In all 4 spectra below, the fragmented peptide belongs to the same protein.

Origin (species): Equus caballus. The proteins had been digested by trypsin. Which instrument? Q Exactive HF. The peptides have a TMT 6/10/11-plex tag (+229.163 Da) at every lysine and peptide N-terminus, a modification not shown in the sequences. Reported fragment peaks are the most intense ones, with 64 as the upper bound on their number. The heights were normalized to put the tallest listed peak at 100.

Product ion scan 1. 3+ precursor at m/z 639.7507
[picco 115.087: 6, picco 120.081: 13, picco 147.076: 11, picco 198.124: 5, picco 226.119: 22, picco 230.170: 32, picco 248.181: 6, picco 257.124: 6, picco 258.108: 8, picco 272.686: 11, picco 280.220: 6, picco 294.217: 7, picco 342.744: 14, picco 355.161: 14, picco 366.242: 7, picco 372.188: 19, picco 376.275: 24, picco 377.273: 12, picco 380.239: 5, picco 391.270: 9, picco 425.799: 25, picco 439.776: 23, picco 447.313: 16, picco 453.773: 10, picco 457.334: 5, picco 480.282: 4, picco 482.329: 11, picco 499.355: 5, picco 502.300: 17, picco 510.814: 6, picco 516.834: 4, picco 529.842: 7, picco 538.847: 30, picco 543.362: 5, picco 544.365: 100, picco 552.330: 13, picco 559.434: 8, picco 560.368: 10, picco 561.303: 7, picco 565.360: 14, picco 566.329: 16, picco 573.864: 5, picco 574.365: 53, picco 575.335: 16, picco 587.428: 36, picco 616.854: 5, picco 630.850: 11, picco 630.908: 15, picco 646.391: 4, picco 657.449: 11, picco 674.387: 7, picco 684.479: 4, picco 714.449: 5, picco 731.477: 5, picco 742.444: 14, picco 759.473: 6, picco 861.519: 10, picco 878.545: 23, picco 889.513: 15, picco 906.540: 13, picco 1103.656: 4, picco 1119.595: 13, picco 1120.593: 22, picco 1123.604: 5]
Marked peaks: [(376.275, "y1 +K"), (447.313, "y2 +A"), (544.365, "y3 +P"), (272.686, "y3++"), (657.449, "y4 +I"), (587.428, "b1 +K"), (294.217, "b1++"), (684.479, "b2 +P"), (342.744, "b2++"), (391.270, "b3++ +P"), (538.847, "b6++ +PPT"), (574.365, "b7++ +A"), (630.908, "b8++ +L"), (529.842, "b6-H2O++"), (565.360, "b7-H2O++"), (559.434, "a1"), (480.282, "int(PPTAL)"), (561.303, "int(PPPPTA)"), (230.170, "intact tag")]
First choice: KPPPPTALIPAK
Estimated probability: 99%

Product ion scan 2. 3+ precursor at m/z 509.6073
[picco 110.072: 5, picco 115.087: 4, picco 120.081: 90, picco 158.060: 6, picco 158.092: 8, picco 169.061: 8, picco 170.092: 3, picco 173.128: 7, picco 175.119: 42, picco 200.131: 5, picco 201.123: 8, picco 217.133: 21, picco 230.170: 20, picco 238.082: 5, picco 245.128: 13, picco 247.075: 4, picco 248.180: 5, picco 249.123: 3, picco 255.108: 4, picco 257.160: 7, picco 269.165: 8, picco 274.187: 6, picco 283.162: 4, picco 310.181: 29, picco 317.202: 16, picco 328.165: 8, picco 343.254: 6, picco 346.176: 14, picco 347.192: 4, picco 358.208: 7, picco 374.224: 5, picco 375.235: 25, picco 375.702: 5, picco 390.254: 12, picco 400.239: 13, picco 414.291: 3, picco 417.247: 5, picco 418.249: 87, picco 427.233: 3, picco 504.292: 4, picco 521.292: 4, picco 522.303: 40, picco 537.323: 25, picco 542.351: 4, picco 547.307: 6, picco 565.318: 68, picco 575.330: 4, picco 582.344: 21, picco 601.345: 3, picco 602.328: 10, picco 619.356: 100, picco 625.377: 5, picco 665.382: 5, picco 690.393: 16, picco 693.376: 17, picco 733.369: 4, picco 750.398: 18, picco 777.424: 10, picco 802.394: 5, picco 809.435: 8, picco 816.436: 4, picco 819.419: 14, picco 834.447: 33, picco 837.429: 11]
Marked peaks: [(175.119, "y1 +R"), (274.187, "y2 +V"), (375.235, "y3 +T"), (522.303, "y4 +F"), (619.356, "y5 +P"), (310.181, "y5++"), (690.393, "y6 +A"), (777.424, "y7 +S"), (834.447, "y8 +G"), (317.202, "b1 +S"), (418.249, "b2 +T"), (565.318, "b3 +F"), (693.376, "b4 +Q"), (750.398, "b5 +G"), (837.429, "b6 +S"), (158.092, "y1-NH3"), (257.160, "y2-NH3"), (358.208, "y3-NH3"), (504.292, "y4-H2O"), (601.345, "y5-H2O"), (602.328, "y5-NH3"), (816.436, "y8-H2O"), (400.239, "b2-H2O"), (547.307, "b3-H2O"), (733.369, "b5-NH3"), (819.419, "b6-H2O"), (390.254, "a2"), (537.323, "a3"), (665.382, "a4"), (809.435, "a6"), (173.128, "int(TV-CO)"), (201.123, "int(TV)"), (217.133, "int(PF-CO)"), (245.128, "int(PF)"), (249.123, "int(TF)"), (328.165, "int(PFT-H2O)"), (346.176, "int(PFT)"), (120.081, "imm(F)"), (230.170, "intact tag")]
First choice: STFQGSAPFTVR
Estimated probability: 99%

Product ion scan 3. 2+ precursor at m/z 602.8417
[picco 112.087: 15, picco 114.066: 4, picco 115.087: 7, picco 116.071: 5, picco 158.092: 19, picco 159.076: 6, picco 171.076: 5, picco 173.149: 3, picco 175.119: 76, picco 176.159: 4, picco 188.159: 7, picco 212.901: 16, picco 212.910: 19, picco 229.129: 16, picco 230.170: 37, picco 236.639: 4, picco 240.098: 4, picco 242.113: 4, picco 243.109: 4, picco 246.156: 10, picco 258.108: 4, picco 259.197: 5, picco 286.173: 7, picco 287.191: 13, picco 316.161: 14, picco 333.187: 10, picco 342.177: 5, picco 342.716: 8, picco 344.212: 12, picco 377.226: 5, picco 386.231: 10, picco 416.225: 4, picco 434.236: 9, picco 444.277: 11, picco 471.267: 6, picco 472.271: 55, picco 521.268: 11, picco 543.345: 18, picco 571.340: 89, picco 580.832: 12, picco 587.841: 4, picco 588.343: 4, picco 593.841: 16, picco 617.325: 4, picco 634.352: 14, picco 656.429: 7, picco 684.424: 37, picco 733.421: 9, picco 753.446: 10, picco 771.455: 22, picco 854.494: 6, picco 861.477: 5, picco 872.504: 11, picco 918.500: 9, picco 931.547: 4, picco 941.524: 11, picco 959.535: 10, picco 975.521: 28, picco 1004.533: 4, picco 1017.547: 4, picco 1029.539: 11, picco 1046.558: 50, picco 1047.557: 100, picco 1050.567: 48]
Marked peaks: [(175.119, "y1 +R"), (246.156, "y2 +A"), (333.187, "y3 +S"), (434.236, "y4 +T"), (521.268, "y5 +S"), (634.352, "y6 +I"), (733.421, "y7 +V"), (861.477, "y8 +Q"), (918.500, "y9 +G"), (287.191, "b1 +G"), (344.212, "b2 +G"), (472.271, "b3 +Q"), (571.340, "b4 +V"), (684.424, "b5 +I"), (771.455, "b6 +S"), (872.504, "b7 +T"), (959.535, "b8 +S"), (158.092, "y1-NH3"), (229.129, "y2-NH3"), (316.161, "y3-NH3"), (416.225, "y4-H2O"), (617.325, "y6-NH3"), (753.446, "b6-H2O"), (854.494, "b7-H2O"), (941.524, "b8-H2O"), (259.197, "a1"), (444.277, "a3"), (543.345, "a4"), (656.429, "a5"), (593.841, "parent-H2O++"), (159.076, "int(SA)"), (112.087, "imm(R-NH3)"), (230.170, "intact tag")]
First choice: GGQVISTSAR
Estimated probability: 99%

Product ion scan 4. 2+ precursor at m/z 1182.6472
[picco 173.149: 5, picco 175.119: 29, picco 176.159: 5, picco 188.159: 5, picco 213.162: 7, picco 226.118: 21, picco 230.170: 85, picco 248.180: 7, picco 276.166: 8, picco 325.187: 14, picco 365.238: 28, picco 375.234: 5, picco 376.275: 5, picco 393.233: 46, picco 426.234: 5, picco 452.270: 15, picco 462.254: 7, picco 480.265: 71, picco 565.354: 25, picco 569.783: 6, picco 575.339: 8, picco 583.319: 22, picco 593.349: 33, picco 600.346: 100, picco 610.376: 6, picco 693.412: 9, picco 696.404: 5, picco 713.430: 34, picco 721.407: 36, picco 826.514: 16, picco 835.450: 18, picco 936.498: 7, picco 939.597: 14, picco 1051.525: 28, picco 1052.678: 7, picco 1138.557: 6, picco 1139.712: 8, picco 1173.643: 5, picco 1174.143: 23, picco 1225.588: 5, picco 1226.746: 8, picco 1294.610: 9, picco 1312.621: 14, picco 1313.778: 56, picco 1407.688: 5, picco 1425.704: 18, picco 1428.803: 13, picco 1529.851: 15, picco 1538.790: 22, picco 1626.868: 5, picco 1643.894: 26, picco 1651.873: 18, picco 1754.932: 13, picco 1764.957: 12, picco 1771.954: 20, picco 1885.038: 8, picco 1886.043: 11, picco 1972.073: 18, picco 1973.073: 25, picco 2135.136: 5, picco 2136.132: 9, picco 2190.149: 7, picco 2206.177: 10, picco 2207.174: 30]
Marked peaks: [(175.119, "y1 +R"), (276.166, "y2 +T"), (375.234, "y3 +V"), (600.346, "y5 +PQ"), (713.430, "y6 +I"), (826.514, "y7 +I"), (939.597, "y8 +L"), (1052.678, "y9 +L"), (1139.712, "y10 +S"), (1226.746, "y11 +S"), (1313.778, "y12 +S"), (1428.803, "y13 +D"), (1529.851, "y14 +T"), (1643.894, "y15 +N"), (1771.954, "y16 +Q"), (1885.038, "y17 +I"), (1972.073, "y18 +S"), (393.233, "b1 +Y"), (480.265, "b2 +S"), (593.349, "b3 +I"), (721.407, "b4 +Q"), (835.450, "b5 +N"), (936.498, "b6 +T"), (1051.525, "b7 +D"), (1138.557, "b8 +S"), (1225.588, "b9 +S"), (1312.621, "b10 +S"), (1425.704, "b11 +L"), (1538.790, "b12 +L"), (1651.873, "b13 +I"), (1764.957, "b14 +I"), (583.319, "y5-NH3"), (696.404, "y6-NH3"), (1626.868, "y15-NH3"), (1754.932, "y16-NH3"), (462.254, "b2-H2O"), (575.339, "b3-H2O"), (1294.610, "b10-H2O"), (1407.688, "b11-H2O"), (365.238, "a1"), (452.270, "a2"), (565.354, "a3"), (693.412, "a4"), (1173.643, "parent-H2O++"), (1174.143, "parent-NH3++"), (226.118, "int(PQ)"), (325.187, "int(PQV)"), (426.234, "int(PQVT)"), (230.170, "intact tag"), (1886.043, "y17 13C"), (1973.073, "y18 13C")]
First choice: YSIQNTDSSSLLIIPQVTR
Estimated probability: 99%

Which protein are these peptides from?
Titin (TTN, A0A5F5PKC5).